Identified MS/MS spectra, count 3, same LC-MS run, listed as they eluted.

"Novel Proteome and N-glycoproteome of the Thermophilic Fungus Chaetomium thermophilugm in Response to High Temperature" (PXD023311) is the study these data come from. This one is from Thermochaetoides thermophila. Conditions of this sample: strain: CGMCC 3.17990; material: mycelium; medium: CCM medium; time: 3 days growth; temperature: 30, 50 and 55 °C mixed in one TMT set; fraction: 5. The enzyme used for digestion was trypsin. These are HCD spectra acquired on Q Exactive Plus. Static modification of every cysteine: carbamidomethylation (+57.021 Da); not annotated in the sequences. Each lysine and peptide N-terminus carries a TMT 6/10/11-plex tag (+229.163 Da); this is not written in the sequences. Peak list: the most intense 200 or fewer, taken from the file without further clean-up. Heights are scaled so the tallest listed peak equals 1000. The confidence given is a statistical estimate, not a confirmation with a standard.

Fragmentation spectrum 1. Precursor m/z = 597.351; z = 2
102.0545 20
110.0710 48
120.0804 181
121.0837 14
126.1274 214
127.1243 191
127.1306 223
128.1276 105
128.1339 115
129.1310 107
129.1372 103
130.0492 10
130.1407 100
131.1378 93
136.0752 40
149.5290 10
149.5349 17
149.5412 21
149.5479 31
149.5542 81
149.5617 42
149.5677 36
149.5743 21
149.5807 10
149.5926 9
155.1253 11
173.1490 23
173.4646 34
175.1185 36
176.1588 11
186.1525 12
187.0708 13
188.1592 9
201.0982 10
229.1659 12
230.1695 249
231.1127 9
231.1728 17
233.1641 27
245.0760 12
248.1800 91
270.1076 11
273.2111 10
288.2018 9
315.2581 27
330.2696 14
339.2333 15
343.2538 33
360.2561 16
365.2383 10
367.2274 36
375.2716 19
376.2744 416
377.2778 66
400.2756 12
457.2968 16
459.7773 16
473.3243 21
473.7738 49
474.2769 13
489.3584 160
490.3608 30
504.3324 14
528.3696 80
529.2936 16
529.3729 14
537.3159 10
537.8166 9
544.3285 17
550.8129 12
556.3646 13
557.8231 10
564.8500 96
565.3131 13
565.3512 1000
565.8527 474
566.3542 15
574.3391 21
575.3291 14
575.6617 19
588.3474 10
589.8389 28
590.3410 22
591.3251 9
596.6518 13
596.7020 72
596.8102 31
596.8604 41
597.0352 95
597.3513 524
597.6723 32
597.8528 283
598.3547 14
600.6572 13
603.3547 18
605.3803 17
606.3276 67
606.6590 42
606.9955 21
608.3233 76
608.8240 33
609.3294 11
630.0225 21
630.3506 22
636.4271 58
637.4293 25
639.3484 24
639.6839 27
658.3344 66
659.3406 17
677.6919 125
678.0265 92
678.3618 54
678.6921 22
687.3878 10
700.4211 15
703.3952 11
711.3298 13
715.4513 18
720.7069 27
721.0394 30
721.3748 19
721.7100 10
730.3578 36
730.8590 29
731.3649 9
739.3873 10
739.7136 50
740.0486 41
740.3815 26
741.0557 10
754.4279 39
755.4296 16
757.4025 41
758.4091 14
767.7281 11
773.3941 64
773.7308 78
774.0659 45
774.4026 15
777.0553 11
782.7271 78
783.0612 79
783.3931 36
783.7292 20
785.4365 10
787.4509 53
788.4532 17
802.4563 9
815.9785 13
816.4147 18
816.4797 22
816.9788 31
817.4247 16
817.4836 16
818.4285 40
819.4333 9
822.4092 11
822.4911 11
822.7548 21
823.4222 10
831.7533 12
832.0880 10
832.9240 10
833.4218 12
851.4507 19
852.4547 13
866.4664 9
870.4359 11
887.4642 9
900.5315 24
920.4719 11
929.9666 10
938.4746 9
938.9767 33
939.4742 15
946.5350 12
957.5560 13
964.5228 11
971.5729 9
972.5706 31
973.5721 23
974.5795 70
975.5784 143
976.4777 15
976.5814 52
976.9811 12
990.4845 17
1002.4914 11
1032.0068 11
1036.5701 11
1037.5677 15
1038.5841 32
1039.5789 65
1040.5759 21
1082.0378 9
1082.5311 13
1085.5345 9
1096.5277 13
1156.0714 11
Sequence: LGGVM[Oxidation]DK 90%
Chemical formula: C46[13C]8H94N10[15N]2O15S | Theoretical neutral mass: 1192.6891 Da | Protein: D-amino-acid oxidase-like protein (CTHT_0037050, G0S7P3)
Explained peaks: 376.2744 [y1] | 851.4507 [y6] | 343.2538 [b1] | 400.2756 [b2] | 457.2968 [b3] | 556.3646 [b4] | 703.3952 [b5] | 818.4285 [b6] | 574.3391 [y3-CH4SO] | 787.4509 [y6-CH4SO] | 754.4279 [b6-CH4SO] | 315.2581 [a1] | 528.3696 [a4] | 565.3512 [precursor-CH4SO(2+)] | 588.3474 [precursor-H2O(2+)] | 597.3513 [precursor(2+)] | 230.1695 [tag ion] | 126.1274 [tag reporter] | 127.1243 [tag reporter] | 127.1306 [tag reporter] | 128.1276 [tag reporter] | 128.1339 [tag reporter] | 129.1310 [tag reporter] | 129.1372 [tag reporter] | 130.1407 [tag reporter] | 131.1378 [tag reporter] | 231.1728 [tag ion M+1] | 377.2778 [y1 M+1] | 529.3729 [a4 M+1] | 565.8527 [precursor-CH4SO(2+) M+1] | 566.3542 [precursor-CH4SO(2+) M+2] | 597.8528 [precursor(2+) M+1] | 598.3547 [precursor(2+) M+2] | 755.4296 [b6-CH4SO M+1] | 788.4532 [y6-CH4SO M+1] | 819.4333 [b6 M+1] | 852.4547 [y6 M+1]

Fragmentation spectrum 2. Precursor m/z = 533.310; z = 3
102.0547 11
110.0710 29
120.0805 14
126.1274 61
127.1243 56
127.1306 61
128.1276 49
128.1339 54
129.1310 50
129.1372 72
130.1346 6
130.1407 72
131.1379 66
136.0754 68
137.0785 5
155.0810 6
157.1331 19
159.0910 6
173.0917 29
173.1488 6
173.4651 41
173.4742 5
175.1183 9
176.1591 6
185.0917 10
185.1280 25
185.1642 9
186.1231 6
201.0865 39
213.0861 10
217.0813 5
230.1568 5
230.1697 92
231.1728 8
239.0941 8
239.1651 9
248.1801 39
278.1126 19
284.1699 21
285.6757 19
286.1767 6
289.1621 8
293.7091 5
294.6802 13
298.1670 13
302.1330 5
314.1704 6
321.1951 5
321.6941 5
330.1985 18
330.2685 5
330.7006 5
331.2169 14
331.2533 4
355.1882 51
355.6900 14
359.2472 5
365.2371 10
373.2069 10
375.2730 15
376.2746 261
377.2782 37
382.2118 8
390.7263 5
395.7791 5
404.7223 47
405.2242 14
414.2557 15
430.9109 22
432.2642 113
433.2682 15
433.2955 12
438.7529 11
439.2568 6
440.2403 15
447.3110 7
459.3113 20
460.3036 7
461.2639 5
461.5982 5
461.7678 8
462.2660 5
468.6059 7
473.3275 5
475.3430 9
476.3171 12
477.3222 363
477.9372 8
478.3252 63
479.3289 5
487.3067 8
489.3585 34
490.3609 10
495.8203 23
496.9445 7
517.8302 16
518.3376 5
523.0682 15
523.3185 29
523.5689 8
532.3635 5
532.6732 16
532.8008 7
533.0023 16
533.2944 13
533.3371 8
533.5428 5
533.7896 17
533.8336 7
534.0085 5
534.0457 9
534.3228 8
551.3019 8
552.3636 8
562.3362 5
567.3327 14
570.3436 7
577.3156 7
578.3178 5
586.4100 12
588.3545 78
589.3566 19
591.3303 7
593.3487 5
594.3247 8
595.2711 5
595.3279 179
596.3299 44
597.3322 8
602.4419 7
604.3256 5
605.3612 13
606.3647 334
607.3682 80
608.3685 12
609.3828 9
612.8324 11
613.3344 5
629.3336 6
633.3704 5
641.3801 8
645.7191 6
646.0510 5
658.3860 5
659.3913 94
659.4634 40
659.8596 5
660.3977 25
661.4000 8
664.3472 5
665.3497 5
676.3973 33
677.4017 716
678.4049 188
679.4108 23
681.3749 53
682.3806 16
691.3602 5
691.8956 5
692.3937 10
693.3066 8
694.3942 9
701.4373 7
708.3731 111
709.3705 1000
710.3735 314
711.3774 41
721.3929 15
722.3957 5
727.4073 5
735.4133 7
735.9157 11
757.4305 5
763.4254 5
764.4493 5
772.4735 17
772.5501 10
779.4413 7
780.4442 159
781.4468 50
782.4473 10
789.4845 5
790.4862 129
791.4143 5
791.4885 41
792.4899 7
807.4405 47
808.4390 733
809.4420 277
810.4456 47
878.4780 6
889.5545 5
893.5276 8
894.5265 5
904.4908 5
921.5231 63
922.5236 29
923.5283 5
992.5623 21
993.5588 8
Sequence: TTYNVIAETK 99%
Chemical formula: C66[13C]8H122N14[15N]2O22 | Theoretical neutral mass: 1596.9129 Da | Protein: Peptide hydrolase (CTHT_0000910, G0RYX4)
Explained peaks: 376.2746 [y1] | 477.3222 [y2] | 239.1651 [y2(2+)] | 606.3647 [y3] | 677.4017 [y4] | 790.4862 [y5] | 889.5545 [y6] | 331.2169 [b1] | 432.2642 [b2] | 595.3279 [b3] | 709.3705 [b4] | 808.4390 [b5] | 921.5231 [b6] | 992.5623 [b7] | 359.2472 [y1-NH3] | 459.3113 [y2-H2O] | 230.1568 [y2-H2O(2+)] | 588.3545 [y3-H2O] | 294.6802 [y3-H2O(2+)] | 659.3913 [y4-H2O] | 330.1985 [y4-H2O(2+)] | 772.4735 [y5-H2O] | 414.2557 [b2-H2O] | 577.3156 [b3-H2O] | 691.3602 [b4-H2O] | 791.4143 [b5-NH3] | 904.4908 [b6-NH3] | 567.3327 [a3] | 681.3749 [a4] | 780.4442 [a5] | 893.5276 [a6] | 157.1331 [internal IA-CO] | 173.0917 [internal AE-CO] | 185.1280 [internal IA] | 201.0865 [internal AE] | 278.1126 [internal YN] | 302.1330 [internal AET] | 314.1704 [internal IAE] | 102.0547 [imm. E] | 136.0754 [imm. Y] | 230.1697 [tag ion] | 126.1274 [tag reporter] | 127.1243 [tag reporter] | 127.1306 [tag reporter] | 128.1276 [tag reporter] | 128.1339 [tag reporter] | 129.1310 [tag reporter] | 129.1372 [tag reporter] | 130.1346 [tag reporter] | 130.1407 [tag reporter] | 131.1379 [tag reporter] | 137.0785 [imm. Y M+1] | 231.1728 [tag ion M+1] | 330.7006 [y4-H2O(2+) M+1] | 377.2782 [y1 M+1] | 433.2682 [b2 M+1] | 478.3252 [y2 M+1] | 479.3289 [y2 M+2] | 578.3178 [b3-H2O M+1] | 589.3566 [y3-H2O M+1] | 596.3299 [b3 M+1] | 597.3322 [b3 M+2] | 607.3682 [y3 M+1] | 608.3685 [y3 M+2] | 660.3977 [y4-H2O M+1] | 661.4000 [y4-H2O M+2] | 678.4049 [y4 M+1] | 679.4108 [y4 M+2] | 682.3806 [a4 M+1] | 710.3735 [b4 M+1] | 711.3774 [b4 M+2] | 781.4468 [a5 M+1] | 782.4473 [a5 M+2] | 791.4885 [y5 M+1] | 792.4899 [y5 M+2] | 809.4420 [b5 M+1] | 810.4456 [b5 M+2] | 894.5265 [a6 M+1] | 922.5236 [b6 M+1] | 923.5283 [b6 M+2] | 993.5588 [b7 M+1]

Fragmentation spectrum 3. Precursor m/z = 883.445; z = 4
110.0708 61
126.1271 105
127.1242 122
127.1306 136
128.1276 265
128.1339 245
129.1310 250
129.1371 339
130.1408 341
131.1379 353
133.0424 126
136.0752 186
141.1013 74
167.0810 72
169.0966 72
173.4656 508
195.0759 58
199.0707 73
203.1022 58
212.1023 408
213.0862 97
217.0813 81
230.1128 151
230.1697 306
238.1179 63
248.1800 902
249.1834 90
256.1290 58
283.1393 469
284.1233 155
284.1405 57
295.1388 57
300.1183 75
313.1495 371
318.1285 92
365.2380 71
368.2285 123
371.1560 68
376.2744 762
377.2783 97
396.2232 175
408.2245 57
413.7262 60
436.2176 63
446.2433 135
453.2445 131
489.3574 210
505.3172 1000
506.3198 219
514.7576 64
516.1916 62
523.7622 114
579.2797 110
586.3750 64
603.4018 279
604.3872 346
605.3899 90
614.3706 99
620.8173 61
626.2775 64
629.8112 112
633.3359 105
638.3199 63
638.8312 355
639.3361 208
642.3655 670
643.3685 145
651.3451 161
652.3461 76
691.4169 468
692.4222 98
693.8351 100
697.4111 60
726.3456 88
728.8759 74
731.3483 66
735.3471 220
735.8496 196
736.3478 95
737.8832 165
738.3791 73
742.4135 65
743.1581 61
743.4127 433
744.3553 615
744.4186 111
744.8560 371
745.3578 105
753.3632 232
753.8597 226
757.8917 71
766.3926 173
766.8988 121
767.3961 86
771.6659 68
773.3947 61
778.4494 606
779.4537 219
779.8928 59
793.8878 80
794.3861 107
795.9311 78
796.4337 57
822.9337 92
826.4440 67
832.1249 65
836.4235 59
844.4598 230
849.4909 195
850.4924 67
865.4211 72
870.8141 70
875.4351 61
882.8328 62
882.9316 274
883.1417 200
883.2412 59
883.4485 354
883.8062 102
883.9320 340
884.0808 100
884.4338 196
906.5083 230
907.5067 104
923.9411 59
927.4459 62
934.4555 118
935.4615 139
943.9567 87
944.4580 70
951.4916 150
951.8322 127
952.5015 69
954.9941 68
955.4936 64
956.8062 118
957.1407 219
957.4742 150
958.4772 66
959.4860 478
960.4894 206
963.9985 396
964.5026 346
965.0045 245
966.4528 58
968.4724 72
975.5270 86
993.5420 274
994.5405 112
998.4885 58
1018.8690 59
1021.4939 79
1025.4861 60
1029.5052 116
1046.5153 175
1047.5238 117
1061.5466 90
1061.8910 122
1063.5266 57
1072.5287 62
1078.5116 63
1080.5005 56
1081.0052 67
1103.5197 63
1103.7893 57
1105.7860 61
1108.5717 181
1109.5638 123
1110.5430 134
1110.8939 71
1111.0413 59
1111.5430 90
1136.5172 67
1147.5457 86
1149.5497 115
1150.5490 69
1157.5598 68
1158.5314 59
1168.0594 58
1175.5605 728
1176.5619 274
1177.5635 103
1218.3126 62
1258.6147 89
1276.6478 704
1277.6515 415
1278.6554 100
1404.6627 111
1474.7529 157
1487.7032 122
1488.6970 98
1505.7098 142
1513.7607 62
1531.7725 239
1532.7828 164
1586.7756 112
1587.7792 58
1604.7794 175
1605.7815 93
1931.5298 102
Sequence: DTPVTTDSETQTVPNALGPTPADSGASSVEK 99%
Chemical formula: C143[13C]8H246N36[15N]2O58 | Theoretical neutral mass: 3529.7677 Da | Protein: Major facilitator superfamily (MFS) profile domain-containing protein (CTHT_0040870, G0SA36)
Explained peaks: 376.2744 [y1] | 505.3172 [y2] | 604.3872 [y3] | 691.4169 [y4] | 778.4494 [y5] | 849.4909 [y6] | 906.5083 [y7] | 993.5420 [y8] | 1108.5717 [y9] | 1276.6478 [y11] | 638.8312 [y11(2+)] | 1474.7529 [y13] | 737.8832 [y13(2+)] | 1531.7725 [y14] | 766.3926 [y14(2+)] | 822.9337 [y15(2+)] | 963.9985 [y18(2+)] | 446.2433 [b2] | 642.3655 [b4] | 743.4127 [b5] | 844.4598 [b6] | 959.4860 [b7] | 1046.5153 [b8] | 1175.5605 [b9] | 1404.6627 [b11] | 1505.7098 [b12] | 1604.7794 [b13] | 586.3750 [y3-H2O] | 975.5270 [y8-H2O] | 728.8759 [y13-H2O(2+)] | 1513.7607 [y14-H2O] | 954.9941 [y18-H2O(2+)] | 826.4440 [b6-H2O] | 1157.5598 [b9-H2O] | 1487.7032 [b12-H2O] | 1586.7756 [b13-H2O] | 614.3706 [a4] | 883.4485 [precursor(4+)] | 141.1013 [internal PA-CO] | 169.0966 [internal PA] | 199.0707 [internal TD-H2O] | 203.1022 [internal TT] | 212.1023 [internal PN] | 217.0813 [internal TD] | 230.1128 [internal TQ] | 238.1179 [internal GPT-H2O] | 256.1290 [internal GPT] | 283.1393 [internal PNA] | 284.1233 [internal PAD] | 300.1183 [internal TTD-H2O] | 318.1285 [internal TTD] | 371.1560 [internal PADS] | 396.2232 [internal PNAL] | 453.2445 [internal PNALG] | 230.1697 [tag ion] | 126.1271 [tag reporter] | 127.1242 [tag reporter] | 127.1306 [tag reporter] | 128.1276 [tag reporter] | 128.1339 [tag reporter] | 129.1310 [tag reporter] | 129.1371 [tag reporter] | 130.1408 [tag reporter] | 131.1379 [tag reporter] | 284.1405 [internal PNA M+1] | 377.2783 [y1 M+1] | 506.3198 [y2 M+1] | 605.3899 [y3 M+1] | 639.3361 [y11(2+) M+1] | 643.3685 [b4 M+1] | 692.4222 [y4 M+1] | 738.3791 [y13(2+) M+1] | 744.4186 [b5 M+1] | 766.8988 [y14(2+) M+1] | 767.3961 [y14(2+) M+2] | 779.4537 [y5 M+1] | 850.4924 [y6 M+1] | 907.5067 [y7 M+1] | 955.4936 [y18-H2O(2+) M+1] | 960.4894 [b7 M+1] | 964.5026 [y18(2+) M+1] | 965.0045 [y18(2+) M+2] | 994.5405 [y8 M+1] | 1047.5238 [b8 M+1] | 1176.5619 [b9 M+1] | 1177.5635 [b9 M+2] | 1277.6515 [y11 M+1] | 1278.6554 [y11 M+2] | 1488.6970 [b12-H2O M+1] | 1532.7828 [y14 M+1] | 1587.7792 [b13-H2O M+1] | 1605.7815 [b13 M+1]